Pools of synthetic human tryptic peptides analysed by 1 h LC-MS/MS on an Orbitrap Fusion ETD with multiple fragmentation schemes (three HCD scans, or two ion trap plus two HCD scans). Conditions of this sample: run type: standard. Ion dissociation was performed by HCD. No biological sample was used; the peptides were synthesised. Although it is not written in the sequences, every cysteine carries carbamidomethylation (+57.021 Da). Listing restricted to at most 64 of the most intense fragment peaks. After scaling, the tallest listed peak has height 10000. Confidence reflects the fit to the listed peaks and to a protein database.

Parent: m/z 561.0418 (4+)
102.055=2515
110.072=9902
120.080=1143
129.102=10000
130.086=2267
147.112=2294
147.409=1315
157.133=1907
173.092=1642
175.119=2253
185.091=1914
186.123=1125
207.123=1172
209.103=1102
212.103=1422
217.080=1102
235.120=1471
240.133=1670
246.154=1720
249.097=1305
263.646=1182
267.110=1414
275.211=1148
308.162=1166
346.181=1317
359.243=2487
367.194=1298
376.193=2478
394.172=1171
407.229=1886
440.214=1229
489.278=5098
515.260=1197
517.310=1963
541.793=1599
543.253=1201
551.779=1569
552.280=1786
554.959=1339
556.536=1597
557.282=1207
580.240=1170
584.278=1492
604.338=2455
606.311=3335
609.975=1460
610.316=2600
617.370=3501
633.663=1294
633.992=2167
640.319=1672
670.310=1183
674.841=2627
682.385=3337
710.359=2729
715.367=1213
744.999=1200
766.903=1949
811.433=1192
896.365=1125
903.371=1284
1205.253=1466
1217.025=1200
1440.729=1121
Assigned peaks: 175.119 (y1), 376.193 (y4), 489.278 (y5), 617.370 (y6), 541.793 (y11(2+)), 606.311 (y12(2+)), 674.841 (y13(2+)), 710.359 (y14(2+)), 766.903 (y15(2+)), 557.282 (y16(3+)), 609.975 (y18(3+)), 633.663 (y19(3+)), 212.103 (b2-H2O), 346.181 (b7-H2O(2+)), 556.536 (parent-H2O(4+)), 102.055 (imm(E)), 110.072 (imm(H)), 610.316 (y18(3+)+i), 633.992 (y19(3+)+i)
Leading candidate: QTLATGHLAHEGSSPHKLSGGR
Confidence: confident
PTMs: none | Chemical formula: C94H153N33O31 | Theoretical neutral mass: 2240.1410 Da | Explained intensity: 40% | Backbone bonds with an ion: 12 of 21 | Stretches of unproven order: Q1-L3, T5-G6, G12-H16, S19-G21